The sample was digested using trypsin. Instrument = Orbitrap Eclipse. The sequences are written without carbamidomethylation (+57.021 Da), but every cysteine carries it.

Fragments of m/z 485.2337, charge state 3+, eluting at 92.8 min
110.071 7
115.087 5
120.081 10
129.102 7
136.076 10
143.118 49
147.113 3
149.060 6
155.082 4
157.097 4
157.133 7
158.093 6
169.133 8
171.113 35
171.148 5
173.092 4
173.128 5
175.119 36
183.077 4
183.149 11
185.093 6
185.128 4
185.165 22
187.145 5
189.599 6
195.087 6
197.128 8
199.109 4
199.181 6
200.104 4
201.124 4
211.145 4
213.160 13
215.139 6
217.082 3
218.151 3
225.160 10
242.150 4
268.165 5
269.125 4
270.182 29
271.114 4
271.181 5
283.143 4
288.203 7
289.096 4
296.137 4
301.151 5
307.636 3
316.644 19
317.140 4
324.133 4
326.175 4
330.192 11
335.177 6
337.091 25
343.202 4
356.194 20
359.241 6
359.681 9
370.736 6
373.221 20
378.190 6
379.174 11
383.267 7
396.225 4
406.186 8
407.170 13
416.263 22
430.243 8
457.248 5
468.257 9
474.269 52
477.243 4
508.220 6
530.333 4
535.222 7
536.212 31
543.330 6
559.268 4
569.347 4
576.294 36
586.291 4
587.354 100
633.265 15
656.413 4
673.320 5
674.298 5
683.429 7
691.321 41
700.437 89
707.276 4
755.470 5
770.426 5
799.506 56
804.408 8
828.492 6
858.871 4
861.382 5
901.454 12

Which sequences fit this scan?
{"QTGHEPIDCGALR": "confident"}

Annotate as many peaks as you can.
{"y1": 175.12, "y2": 288.20, "y3": 359.24, "y4": 416.26, "y5": 576.29, "y6": 691.32, "y7": 804.41, "y8": 901.45, "y1-NH3": 158.09, "y5-NH3": 559.27, "y6-NH3": 674.30, "b3-H2O": 269.13, "b4-H2O": 406.19, "b4-NH3": 407.17, "b5-H2O": 535.22, "b5-NH3": 536.21, "b6-NH3": 633.27, "b6-H2O^2+": 316.64, "b8-NH3": 861.38, "int GAL": 242.15, "int CGA": 289.10, "int TGH": 296.14, "int GHE": 324.13, "int HEPI": 477.24, "immonium H": 110.07}
Looks chimeric with: AVVLITPTR (2+, m/z 485.31): b2 171.11, b3 270.18, y3 373.22, b4 383.27, y4 474.27, y5 587.35, y6 700.44, y7 799.51